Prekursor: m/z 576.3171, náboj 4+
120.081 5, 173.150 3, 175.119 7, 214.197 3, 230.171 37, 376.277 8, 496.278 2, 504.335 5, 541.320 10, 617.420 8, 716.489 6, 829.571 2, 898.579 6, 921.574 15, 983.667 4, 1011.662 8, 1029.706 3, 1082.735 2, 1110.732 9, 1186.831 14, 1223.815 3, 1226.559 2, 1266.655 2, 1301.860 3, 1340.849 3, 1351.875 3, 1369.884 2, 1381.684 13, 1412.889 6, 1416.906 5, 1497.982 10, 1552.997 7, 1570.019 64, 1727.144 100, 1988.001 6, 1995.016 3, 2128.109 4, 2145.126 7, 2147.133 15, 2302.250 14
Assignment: [TMT6plex]-NC[Carbamidomethyl]K[TMT6plex]EFEDFLK[TMT6plex]ER - 90%
Mods: a TMT 6/10/11-plex tag on the N-terminus, carbamidomethylation on C2, a TMT 6/10/11-plex tag on K3 and a TMT 6/10/11-plex tag on K10
Calculated monoisotopic mass: 2301.2396 Da
Error: -0.1 ppm
Matched intensity: 22%
From protein: Proline-serine-threonine phosphatase-interacting protein 2 (PSTPIP2, Q9H939)
Taxon: Homo sapiens
Measured neutral mass: 2301.239 Da
Order not fixed by the main ion series: N1-E6, F8-E11
Peaks accounted for: 230.17 whole tag | 921.57 y5 | 2302.25 p | 1381.68 b7 | 175.12 y1 | 120.08 imm. F | 1266.66 b6

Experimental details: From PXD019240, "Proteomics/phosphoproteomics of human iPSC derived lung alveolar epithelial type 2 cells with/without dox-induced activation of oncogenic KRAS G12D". Sample source (organism): Homo sapiens. Recorded for this sample: strain: iPSC line with NKX2-1 GFP and SFTPC tdTomato reporters; material: iPSC-derived alveolar epithelial type 2 cells; genotype: doxycycline-inducible KRAS G12D in AAVS1; extract: whole proteome; tmt mix: doxycycline vs vehicle. Protease for the digest: trypsin. Source instrument: Q Exactive HF-X. Fragment m/z values are singly charged equivalents where a charge could be assigned, and as recorded otherwise.